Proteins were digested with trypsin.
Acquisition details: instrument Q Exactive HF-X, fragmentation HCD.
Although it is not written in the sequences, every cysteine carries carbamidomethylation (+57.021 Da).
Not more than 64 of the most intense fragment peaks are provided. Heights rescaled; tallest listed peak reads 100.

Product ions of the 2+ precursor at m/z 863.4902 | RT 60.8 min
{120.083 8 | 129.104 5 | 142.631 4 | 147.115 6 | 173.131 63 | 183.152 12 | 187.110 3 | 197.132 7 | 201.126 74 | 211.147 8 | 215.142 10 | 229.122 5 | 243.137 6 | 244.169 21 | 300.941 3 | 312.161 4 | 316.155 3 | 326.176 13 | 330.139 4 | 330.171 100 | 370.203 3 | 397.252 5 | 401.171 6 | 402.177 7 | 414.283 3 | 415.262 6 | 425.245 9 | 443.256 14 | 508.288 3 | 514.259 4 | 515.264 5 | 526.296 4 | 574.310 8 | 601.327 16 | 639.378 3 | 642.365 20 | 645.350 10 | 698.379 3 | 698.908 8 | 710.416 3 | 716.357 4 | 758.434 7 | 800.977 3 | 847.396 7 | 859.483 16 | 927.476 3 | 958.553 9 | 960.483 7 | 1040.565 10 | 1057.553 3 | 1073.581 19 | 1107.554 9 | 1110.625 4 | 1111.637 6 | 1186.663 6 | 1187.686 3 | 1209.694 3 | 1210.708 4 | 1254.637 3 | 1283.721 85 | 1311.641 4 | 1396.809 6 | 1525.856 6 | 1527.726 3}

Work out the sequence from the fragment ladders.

The 2+ precursor ion, m/z 863.4902, has neutral mass 1724.966 Da.

y-ion ladder, read starting at the C-terminus, from H2O plus a proton (19.018):
y1 147.115: +128.097 = K
y2 244.169: +97.054 = P
y? 574.310: +330.141 = a stretch of undetermined residues
y? 645.350: +71.040 = A
y? 758.434: +113.084 = L/I
y? 859.483: +101.049 = T
y? 958.553: +99.070 = V
y? 1073.581: +115.028 = D
y? 1186.663: +113.082 = L/I
y? 1283.721: +97.058 = P
y? 1396.809: +113.088 = L/I
y? 1525.856: +129.047 = E
MH+ - last y ion: 200.12 = a gap consistent with L/I + S, or T + V

b ions: N-terminus first, starting mass one proton (1.007):
b2 201.126: +200.119 = a gap consistent with L/I + S, or T + V
b3 330.171: +129.045 = E
b4 443.256: +113.085 = L/I

Combined: {200.119}ELPLDVTLA{330.141}PK. These steps give only the mass of each gap. L is written for L/I.

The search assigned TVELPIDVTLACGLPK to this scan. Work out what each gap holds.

200.119: TV, 200.116 by calculation
330.141: C(+57.02)GL, 330.136 by calculation
Peptide mass: 1724.938 Da (calculated).

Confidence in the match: near certain
Interpreted peaks: b3 = 330.171 | y12 = 1283.721 | b2 = 201.126 | a2 = 173.131 | y2 = 244.169 | y12(2+) = 642.365 | y10 = 1073.581 | y8 = 859.483 | b4 = 443.256 | int PID = 326.176 | int LP-28 = 183.152 | y6 = 645.350 | int TL = 215.142 | b4-18 = 425.245 | y9 = 958.553 | y5 = 574.310 | int LP = 211.147 | y13(2+) = 698.908 | int TL-18 = 197.132 | y7 = 758.434 | y11 = 1186.663 | int EL = 243.137 | a4 = 415.262 | y1 = 147.115 | y13 = 1396.809 | y14 = 1525.856 | int VE = 229.122 | y4-17 = 397.252 | y1-18 = 129.104 | int PIDVT = 526.296 | b3-18 = 312.161 | int DVT = 316.155 | int PIDVTL = 639.378